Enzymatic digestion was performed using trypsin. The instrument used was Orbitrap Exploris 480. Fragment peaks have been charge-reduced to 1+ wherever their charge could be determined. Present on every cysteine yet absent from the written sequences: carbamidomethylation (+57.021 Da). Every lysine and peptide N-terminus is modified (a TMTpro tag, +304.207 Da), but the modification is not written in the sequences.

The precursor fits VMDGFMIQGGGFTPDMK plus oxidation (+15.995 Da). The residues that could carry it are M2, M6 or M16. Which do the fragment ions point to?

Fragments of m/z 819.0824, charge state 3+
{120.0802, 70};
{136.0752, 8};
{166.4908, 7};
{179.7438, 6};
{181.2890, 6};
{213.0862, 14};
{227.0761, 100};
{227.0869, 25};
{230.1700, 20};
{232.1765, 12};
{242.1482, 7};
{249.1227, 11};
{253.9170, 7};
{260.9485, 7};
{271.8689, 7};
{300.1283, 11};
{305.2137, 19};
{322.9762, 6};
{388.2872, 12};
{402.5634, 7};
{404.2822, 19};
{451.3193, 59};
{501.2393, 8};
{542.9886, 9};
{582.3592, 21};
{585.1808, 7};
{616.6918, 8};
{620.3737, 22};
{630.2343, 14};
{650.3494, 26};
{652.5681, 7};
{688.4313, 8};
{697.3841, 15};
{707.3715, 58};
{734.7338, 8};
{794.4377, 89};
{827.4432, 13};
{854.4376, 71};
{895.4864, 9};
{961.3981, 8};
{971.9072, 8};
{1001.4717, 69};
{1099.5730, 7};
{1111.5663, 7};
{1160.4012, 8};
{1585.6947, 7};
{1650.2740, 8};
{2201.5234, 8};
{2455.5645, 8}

The peptide is VMDGFM[Oxidation]IQGGGFTPDMK; the site is M6. With the modification on M6 there is a fit to b3 at 650.3494, b4 at 707.3715 and b5 at 854.4376; with it on M2 there is not. On the basis of y2 at 582.3592, y4 at 794.4377 and b6 at 1001.4717, the site that fits is M6, not M16.

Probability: 99%
Annotated peaks:
imm F 120.08
internal PD 213.09
internal IQ 242.15
internal FT 249.12
internal QGGG 300.13
intact tag 305.21
b1 404.28
y1 451.32
y2 582.36
b3 650.35
y3 697.38
b4 707.37
y4 794.44
b5 854.44
y5 895.49
b6 1001.47
y7 1099.57